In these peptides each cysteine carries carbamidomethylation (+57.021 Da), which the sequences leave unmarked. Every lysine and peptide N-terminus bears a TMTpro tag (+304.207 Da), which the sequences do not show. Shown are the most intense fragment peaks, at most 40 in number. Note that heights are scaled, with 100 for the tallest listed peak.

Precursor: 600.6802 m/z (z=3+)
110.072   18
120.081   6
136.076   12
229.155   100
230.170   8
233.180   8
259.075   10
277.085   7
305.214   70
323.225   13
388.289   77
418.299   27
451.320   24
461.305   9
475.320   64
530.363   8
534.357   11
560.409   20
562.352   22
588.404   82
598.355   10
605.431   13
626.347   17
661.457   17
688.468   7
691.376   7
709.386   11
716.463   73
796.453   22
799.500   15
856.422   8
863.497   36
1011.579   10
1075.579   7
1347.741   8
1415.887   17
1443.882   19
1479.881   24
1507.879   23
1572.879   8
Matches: {"LGLQM[+15.9949]M[+15.9949]EKPL": "99%"}
Mods: oxidation on M5 and oxidation on M6
Theoretical neutral mass: 1799.0182 Da
Error: +0.3 ppm
Cleavages seen: 7 of 9
Source protein: Transmembrane protein 14C (LOC103059846, A0A9F2WCR4)
Protein positions: 186-195
Taxon: Python bivittatus
Observed mass: 1799.019 Da
Order taken from the database: M6-E7, P9-L10
Peak labels: y2 229.155; int. M[+15.9949]E-H2O 259.075; int. M[+15.9949]E 277.085; tag ion 305.214; b1 418.299; b2 475.320; int. KP 530.363; int. EK-CO 534.357; a3 560.409; int. EK 562.352; b3 588.404; y3 661.457; a4 688.468; int. M[+15.9949]EK-H2O 691.376; int. M[+15.9949]EK 709.386; b4 716.463; b5-CH4SO 799.500; int. M[+15.9949]M[+15.9949]EK 856.422; b5 863.497; b7-CH4SO 1075.579; b8-CH4SO 1507.879

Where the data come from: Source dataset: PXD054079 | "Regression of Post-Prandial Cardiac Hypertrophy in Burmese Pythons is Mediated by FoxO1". Sample from Python bivittatus. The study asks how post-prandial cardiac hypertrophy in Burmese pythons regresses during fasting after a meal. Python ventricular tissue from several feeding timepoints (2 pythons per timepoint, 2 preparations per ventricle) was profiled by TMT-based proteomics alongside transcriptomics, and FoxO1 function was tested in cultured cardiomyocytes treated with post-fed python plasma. Conditions of this sample: material: heart ventricle tissue; mixed: pooled feeding timepoints (TMT multiplex). Digest: trypsin. For these measurements the instrument was Q Exactive HF-X. Fragments with a clear isotope pattern were recalculated as singly charged ions.